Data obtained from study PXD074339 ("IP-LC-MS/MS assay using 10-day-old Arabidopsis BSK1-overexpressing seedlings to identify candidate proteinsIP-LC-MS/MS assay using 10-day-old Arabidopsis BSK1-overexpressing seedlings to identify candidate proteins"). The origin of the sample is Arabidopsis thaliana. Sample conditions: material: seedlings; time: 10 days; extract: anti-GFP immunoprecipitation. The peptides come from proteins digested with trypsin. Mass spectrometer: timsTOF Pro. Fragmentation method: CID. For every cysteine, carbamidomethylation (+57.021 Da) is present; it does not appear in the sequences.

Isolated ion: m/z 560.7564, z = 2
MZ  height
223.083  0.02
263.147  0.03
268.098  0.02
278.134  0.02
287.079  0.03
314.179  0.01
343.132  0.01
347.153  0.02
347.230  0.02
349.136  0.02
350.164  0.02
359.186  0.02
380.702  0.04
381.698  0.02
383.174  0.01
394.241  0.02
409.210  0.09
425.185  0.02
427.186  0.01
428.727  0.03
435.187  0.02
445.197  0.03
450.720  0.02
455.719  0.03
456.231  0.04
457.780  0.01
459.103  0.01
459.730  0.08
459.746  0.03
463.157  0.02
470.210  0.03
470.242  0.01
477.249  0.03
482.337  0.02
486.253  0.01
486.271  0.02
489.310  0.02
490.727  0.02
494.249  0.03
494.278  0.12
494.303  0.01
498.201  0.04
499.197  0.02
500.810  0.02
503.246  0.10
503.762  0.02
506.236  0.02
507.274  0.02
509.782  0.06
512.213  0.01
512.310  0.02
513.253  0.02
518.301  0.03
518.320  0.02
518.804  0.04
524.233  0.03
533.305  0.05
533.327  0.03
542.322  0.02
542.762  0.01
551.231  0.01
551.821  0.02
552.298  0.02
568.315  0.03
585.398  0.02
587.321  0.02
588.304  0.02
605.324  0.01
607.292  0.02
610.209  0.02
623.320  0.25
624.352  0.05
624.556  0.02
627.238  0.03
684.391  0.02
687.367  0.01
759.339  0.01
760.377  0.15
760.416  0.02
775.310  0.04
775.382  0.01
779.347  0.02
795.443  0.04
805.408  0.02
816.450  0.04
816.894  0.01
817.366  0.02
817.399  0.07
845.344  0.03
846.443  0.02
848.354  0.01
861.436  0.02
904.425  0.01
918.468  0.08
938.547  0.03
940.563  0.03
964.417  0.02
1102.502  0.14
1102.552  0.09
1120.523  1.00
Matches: {"DSTGHEFATR": 0.99}
Modifications: none
Elemental formula: C46H69N15O18
Error: +3.3 ppm
Explained intensity: 28%
Cleavages seen: 7 of 9
Observed mass: 1119.498 Da
Order taken from the database: F7-A8, T9-R10
Peak identities: 343.132 = b4-H2O, 383.174 = internal-STGH, 409.210 = y7²⁺, 425.185 = internal-TGHE, 450.720 = y8-H2O²⁺, 459.730 = y8²⁺, 477.249 = y4-NH3, 494.249 = y9-H2O²⁺, 494.278 = y4, 498.201 = b5, 503.246 = y9²⁺, 623.320 = y5, 627.238 = b6, 760.377 = y6, 817.399 = y7, 845.344 = b8, 918.468 = y8